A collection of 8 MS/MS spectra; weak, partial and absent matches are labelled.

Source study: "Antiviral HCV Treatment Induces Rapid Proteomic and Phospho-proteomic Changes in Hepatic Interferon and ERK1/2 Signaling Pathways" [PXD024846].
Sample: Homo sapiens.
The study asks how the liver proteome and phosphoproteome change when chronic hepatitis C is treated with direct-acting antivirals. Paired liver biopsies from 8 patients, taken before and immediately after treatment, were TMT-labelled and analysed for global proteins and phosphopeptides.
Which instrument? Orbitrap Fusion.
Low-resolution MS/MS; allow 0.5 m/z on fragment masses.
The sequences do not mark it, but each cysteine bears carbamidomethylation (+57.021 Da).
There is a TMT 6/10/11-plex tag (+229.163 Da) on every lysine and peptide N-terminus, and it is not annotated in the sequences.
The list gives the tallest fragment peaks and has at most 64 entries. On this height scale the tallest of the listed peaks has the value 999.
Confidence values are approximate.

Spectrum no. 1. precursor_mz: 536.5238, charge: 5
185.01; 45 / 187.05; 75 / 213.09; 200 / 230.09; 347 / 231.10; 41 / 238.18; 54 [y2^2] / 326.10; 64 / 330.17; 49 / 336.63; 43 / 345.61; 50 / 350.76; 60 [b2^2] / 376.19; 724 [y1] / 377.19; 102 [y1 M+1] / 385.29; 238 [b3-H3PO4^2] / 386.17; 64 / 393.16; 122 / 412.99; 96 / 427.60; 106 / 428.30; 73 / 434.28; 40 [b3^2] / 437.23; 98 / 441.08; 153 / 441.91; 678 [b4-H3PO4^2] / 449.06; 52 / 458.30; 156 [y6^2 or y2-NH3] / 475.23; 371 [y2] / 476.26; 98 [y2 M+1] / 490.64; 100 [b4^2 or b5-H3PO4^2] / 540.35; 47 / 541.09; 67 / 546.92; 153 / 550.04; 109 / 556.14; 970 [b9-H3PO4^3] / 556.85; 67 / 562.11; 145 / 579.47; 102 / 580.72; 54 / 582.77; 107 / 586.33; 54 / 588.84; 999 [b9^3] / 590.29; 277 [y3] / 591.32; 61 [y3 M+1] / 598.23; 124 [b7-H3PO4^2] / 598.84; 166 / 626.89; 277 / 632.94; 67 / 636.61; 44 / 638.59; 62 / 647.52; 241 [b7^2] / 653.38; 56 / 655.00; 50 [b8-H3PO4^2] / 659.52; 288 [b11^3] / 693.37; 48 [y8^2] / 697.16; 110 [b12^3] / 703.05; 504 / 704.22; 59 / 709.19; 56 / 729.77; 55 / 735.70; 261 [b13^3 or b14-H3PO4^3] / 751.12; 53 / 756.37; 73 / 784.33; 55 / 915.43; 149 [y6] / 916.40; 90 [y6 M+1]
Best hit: KLS(+79.97)LPTDLKPDLDVK
Probability: 99%
Monoisotopic mass: 2677.5842 Da; From protein: Syntaxin-binding protein 5 (STXBP5, Q5T5C0); Location: 757-771

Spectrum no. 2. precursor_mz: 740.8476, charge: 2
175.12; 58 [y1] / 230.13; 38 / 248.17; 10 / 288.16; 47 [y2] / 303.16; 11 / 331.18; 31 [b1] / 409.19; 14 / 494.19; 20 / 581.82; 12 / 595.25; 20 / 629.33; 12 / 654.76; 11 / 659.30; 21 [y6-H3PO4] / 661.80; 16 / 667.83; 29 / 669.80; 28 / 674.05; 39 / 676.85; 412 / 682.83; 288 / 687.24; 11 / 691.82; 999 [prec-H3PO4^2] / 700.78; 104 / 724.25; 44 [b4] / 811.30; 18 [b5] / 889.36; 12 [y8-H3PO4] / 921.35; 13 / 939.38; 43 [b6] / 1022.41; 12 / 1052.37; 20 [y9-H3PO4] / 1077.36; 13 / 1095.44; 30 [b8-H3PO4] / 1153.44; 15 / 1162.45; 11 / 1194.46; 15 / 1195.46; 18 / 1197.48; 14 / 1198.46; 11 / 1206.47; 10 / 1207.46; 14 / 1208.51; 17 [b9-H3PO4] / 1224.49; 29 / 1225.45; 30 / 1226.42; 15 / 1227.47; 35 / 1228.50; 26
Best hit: TYTESQSS(+79.97)LR
Probability: 70%
Other candidates: TYTESQS(+79.97)SLR [25%]
From protein: PDZ and LIM domain protein 2 (PDLIM2, Q96JY6); Location: 110-119

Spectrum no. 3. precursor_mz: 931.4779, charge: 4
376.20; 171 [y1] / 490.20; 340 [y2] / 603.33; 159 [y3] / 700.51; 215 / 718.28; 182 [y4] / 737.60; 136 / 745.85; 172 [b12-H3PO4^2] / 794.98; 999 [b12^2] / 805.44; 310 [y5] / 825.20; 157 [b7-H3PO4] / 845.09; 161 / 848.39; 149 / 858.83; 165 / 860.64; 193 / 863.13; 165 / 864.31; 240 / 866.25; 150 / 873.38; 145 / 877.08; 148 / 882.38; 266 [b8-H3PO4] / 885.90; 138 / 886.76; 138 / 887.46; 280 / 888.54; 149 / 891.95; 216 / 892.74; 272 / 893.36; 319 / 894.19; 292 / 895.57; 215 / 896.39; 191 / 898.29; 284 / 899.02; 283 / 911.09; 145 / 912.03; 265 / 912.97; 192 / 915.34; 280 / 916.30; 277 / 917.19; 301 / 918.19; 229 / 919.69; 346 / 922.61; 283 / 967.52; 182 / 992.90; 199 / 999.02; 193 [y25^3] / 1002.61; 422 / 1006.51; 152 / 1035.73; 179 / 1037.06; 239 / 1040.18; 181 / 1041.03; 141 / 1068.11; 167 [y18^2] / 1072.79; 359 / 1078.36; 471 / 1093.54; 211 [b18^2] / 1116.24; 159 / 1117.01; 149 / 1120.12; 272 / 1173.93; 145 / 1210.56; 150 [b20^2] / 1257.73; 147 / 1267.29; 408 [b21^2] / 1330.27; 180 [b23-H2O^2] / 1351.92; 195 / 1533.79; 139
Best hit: TGSSS(+79.97)PPGGPPKPGSQLDSM(+15.99)LGSLQSDLNK
Probability: 65%
Other candidates: TGSS(+79.97)SPPGGPPKPGSQLDSM(+15.99)LGSLQSDLNK [15%]; TGS(+79.97)SSPPGGPPKPGSQLDSM(+15.99)LGSLQSDLNK [10%]
From protein: Paxillin (PXN, P49023); Location: 318-347

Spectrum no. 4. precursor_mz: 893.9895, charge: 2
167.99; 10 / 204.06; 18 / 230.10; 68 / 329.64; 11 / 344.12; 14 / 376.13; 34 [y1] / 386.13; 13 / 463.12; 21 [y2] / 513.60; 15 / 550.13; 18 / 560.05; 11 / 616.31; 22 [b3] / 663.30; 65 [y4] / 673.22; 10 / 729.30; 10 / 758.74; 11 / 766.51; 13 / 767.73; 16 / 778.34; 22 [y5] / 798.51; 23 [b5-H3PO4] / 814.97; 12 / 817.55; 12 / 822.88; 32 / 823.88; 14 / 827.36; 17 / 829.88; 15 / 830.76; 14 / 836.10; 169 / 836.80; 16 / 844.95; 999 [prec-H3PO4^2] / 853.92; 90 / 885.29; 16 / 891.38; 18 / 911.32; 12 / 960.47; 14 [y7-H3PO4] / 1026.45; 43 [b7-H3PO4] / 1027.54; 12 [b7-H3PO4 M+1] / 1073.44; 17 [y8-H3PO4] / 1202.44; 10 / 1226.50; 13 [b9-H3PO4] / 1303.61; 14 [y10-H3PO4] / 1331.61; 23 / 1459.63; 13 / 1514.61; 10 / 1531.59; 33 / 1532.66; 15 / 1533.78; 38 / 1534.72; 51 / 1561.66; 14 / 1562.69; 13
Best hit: RTELS(+79.97)IDISSK
Probability: 99%
Monoisotopic mass: 1785.9643 Da; From protein: Septin-9 (SEPTIN9, Q9UHD8); Location: 107-117

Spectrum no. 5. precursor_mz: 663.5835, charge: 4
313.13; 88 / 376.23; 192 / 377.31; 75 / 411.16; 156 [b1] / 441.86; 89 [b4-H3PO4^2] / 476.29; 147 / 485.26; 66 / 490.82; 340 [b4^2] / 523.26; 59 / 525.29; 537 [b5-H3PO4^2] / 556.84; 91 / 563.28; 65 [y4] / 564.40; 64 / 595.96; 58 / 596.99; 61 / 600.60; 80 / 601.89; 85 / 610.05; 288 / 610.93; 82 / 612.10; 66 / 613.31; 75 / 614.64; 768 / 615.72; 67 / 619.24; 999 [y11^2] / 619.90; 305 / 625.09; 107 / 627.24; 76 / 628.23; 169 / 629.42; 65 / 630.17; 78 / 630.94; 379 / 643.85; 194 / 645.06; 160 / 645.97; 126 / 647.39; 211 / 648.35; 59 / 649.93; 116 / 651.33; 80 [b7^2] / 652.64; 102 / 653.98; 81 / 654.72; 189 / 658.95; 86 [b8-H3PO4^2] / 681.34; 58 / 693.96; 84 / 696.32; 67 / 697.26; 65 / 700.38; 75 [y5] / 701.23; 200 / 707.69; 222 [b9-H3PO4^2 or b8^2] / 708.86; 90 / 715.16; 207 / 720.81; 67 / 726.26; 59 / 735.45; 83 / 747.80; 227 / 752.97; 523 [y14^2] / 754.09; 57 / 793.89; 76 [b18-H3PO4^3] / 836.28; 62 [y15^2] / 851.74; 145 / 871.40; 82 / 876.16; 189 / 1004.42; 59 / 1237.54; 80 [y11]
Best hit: T(+79.97)PKDS(+79.97)PGIPPSANAHQLFR
Probability: 99%
Monoisotopic mass: 2650.3075 Da; From protein: Ribosomal protein S6 kinase alpha-3 (RPS6KA3, P51812); Location: 365-383

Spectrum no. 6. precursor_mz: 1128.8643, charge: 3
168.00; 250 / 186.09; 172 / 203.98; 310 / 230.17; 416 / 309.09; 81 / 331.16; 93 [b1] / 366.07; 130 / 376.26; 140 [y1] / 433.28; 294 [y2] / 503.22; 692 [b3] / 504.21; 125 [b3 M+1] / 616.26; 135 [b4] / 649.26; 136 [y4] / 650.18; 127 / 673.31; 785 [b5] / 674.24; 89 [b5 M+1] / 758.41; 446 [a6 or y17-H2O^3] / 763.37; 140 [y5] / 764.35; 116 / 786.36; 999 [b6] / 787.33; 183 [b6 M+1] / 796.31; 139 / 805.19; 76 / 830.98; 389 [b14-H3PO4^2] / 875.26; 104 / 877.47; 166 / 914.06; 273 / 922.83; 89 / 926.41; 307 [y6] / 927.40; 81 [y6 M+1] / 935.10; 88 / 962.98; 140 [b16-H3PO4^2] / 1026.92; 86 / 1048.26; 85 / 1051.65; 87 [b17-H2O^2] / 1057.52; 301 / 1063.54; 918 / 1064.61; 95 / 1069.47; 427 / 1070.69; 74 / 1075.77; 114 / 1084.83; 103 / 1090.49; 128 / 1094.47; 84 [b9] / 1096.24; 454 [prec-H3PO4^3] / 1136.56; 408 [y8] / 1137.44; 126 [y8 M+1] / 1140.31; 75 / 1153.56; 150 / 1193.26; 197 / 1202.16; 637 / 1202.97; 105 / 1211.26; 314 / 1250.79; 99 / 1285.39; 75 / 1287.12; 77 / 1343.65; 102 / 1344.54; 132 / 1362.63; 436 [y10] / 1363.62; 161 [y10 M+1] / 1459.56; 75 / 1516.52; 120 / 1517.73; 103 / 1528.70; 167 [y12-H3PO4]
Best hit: TGDLGIPPNPEDRS(+79.97)PS(+79.97)PEPIYNSEGK
Probability: 99%
Monoisotopic mass: 3383.5729 Da; From protein: Splicing factor 1 (SF1, Q15637); Location: 67-92

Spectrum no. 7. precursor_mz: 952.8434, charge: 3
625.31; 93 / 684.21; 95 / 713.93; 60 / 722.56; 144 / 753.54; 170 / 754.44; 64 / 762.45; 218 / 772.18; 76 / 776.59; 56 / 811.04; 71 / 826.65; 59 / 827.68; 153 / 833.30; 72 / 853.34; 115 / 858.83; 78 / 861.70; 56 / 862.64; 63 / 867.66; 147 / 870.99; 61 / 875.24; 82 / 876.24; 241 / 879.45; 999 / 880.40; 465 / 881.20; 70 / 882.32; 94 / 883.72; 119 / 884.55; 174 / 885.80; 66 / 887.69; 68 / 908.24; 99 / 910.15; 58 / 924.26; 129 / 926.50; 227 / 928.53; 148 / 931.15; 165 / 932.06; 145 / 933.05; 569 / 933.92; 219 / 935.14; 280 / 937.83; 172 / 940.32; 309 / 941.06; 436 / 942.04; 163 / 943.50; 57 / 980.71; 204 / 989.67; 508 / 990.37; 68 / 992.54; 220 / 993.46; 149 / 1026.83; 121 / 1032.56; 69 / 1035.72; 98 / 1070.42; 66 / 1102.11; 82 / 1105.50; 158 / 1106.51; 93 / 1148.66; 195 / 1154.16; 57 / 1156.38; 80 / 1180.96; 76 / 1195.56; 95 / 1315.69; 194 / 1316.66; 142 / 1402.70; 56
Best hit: unknown

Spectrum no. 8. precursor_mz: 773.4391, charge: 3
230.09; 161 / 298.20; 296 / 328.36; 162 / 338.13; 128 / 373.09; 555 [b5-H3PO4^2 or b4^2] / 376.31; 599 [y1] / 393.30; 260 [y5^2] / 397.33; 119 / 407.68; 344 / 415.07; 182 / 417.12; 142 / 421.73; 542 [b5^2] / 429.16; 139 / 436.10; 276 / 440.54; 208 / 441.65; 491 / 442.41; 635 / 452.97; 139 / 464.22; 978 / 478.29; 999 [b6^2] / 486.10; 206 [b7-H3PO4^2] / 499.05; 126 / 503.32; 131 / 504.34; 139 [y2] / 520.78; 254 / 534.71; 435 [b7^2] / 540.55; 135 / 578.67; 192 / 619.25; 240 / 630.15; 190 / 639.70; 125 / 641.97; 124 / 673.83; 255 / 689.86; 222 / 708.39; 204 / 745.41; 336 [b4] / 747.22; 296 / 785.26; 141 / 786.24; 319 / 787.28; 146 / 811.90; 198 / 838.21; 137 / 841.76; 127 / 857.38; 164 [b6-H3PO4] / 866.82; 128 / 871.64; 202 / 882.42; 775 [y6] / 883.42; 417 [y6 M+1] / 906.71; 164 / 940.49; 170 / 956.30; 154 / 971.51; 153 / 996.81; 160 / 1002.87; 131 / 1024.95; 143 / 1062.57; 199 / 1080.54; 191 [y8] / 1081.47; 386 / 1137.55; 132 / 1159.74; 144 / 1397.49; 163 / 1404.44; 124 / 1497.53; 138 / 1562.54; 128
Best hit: HS(+79.97)PNPLLVAPTPPALQK
Probability: 99%
Monoisotopic mass: 2317.2965 Da; From protein: Histone-lysine N-methyltransferase, H3 lysine-79 specific (DOT1L, Q8TEK3); Location: 470-486